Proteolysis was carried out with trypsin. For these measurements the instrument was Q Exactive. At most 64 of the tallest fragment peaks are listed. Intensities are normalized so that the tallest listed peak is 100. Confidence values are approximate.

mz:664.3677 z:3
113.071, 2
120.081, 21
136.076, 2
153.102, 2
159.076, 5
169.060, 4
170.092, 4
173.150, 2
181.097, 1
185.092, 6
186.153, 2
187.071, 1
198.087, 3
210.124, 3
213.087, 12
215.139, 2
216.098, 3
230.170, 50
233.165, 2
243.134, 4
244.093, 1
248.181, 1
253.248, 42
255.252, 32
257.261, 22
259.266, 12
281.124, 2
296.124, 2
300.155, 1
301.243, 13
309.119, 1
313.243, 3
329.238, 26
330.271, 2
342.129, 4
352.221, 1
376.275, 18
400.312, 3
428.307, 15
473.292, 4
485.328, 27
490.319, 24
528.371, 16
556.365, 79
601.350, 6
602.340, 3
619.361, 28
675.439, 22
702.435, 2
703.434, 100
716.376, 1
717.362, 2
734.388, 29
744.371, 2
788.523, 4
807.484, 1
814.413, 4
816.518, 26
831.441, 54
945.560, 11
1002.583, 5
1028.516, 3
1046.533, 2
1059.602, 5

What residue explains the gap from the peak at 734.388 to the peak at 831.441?
The peaks are 97.053 apart, matching proline (P) with residue mass 97.053.

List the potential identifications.
(+229.16)-VVGAFLEGGTPDENK(+229.16), 0.99

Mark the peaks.
* 120.081 = imm. F
* 159.076 = GT internal
* 169.060 = EG-18 internal
* 185.092 = PD-28 internal
* 187.071 = EG internal
* 198.087 = GGT-18 internal
* 213.087 = PD internal
* 215.139 = LE-28 internal
* 216.098 = GGT internal
* 230.170 = tag ion
* 243.134 = LE internal
* 244.093 = EN internal
* 300.155 = LEG internal
* 301.243 = a1
* 329.238 = b1
* 342.129 = PDE internal
* 376.275 = y1
* 400.312 = a2
* 428.307 = b2
* 473.292 = y2-17
* 485.328 = b3
* 490.319 = y2
* 528.371 = a4
* 556.365 = b4
* 601.350 = y3-18
* 602.340 = y3-17
* 619.361 = y3
* 675.439 = a5
* 703.434 = b5
* 716.376 = y4-18
* 717.362 = y4-17
* 734.388 = y4
* 788.523 = a6
* 814.413 = y5-17
* 816.518 = b6
* 831.441 = y5
* 945.560 = b7
* 1002.583 = b8
* 1028.516 = y8-18
* 1046.533 = y8
* 1059.602 = b9

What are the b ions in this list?
b1, b2, b3, b4, b5, b6, b7, b8 and b9.

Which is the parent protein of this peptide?
Monodehydroascorbate reductase (Q40977, Pisum sativum), residues 390 to 404 (other genes whose proteins hold it: 2).

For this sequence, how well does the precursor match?
Error in ppm: +1.8 (calculated m/z 664.3665).